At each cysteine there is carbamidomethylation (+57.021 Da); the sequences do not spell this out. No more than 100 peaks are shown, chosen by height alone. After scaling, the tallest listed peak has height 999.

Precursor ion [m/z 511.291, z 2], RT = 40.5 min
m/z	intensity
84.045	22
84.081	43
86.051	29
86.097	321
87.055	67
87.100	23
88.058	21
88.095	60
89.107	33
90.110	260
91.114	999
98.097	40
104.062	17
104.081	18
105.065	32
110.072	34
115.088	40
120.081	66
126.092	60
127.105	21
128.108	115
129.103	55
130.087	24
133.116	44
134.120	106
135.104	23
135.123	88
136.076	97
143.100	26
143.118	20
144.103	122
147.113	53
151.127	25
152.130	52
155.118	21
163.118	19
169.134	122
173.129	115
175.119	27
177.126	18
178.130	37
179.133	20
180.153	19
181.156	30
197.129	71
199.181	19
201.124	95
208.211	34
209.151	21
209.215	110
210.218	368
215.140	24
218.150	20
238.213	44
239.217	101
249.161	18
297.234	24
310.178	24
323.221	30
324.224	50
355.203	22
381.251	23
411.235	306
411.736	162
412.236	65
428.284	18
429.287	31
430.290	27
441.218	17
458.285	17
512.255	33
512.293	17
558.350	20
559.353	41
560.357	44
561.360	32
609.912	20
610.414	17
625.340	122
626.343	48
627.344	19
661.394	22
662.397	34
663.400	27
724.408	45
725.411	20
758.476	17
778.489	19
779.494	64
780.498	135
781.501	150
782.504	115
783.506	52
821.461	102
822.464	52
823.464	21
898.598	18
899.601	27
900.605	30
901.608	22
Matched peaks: imm K-17 at 84.081, imm L/I at 86.097, imm L/I isotope at 87.100, y1-18 at 129.103, y1-17 at 130.087, imm Y at 136.076, y1 at 147.113, a2 at 173.129, b2 at 201.124, y2 at 310.178, PVLA internal at 381.251, y7^2+ at 411.235, y7^2+ isotope at 411.736, y7^2+ 2nd isotope at 412.236, y3 at 441.218, PVLAM internal at 512.293, y5 at 625.340, y5 isotope at 626.343, y5 2nd isotope at 627.344, y6 at 724.408, y6 isotope at 725.411, y7 at 821.461, y7 isotope at 822.464, y7 2nd isotope at 823.464
Sequence: LSPVLAMYK
Est. probability: 0.99
Modified residues: none
Chemical formula: C48H80N10O12S
Theoretical neutral mass: 1020.5678 Da
Cleavages seen: 6 of 8
Residues the ladder does not order: L1-S2, L5-A6

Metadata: The sample: organism: mouse cecal microbiota; treatment: 100% U-13C glucose labelling; medium: deoxygenated M9 medium with 0.3 g/L sodium thioglycolate; setting: anaerobic incubation. The digesting enzyme was trypsin. Tandem mass spectra were obtained on Orbitrap Fusion Lumos by means of HCD fragmentation.